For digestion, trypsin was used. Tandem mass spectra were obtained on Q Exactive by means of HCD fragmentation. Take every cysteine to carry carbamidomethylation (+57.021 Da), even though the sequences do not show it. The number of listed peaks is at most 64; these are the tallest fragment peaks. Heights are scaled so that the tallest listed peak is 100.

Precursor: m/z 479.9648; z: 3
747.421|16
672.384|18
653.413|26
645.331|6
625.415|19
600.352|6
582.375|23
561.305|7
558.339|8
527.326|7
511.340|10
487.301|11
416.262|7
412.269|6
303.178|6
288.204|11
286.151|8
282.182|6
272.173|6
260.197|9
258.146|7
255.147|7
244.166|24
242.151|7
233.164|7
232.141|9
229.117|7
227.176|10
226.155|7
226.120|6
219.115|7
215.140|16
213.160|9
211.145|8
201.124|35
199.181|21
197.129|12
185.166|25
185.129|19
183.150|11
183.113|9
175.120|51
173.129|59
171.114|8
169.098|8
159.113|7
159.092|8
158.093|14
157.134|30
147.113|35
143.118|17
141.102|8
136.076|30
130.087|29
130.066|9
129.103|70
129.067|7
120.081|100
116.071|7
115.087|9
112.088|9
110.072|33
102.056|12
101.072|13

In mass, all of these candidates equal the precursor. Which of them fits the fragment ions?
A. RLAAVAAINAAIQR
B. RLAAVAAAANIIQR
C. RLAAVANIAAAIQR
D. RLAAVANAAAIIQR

A = RLAAVAAINAAIQR.

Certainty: confident, 99%
Assignments:
- 175.120: y1
- 303.178: y2
- 416.262: y3
- 487.301: y4
- 558.339: y5
- 672.384: y6
- 412.269: b4
- 511.340: b5
- 582.375: b6
- 653.413: b7
- 158.093: y1-NH3
- 286.151: y2-NH3
- 625.415: a7
- 101.072: immonium Q
- 112.088: immonium R-NH3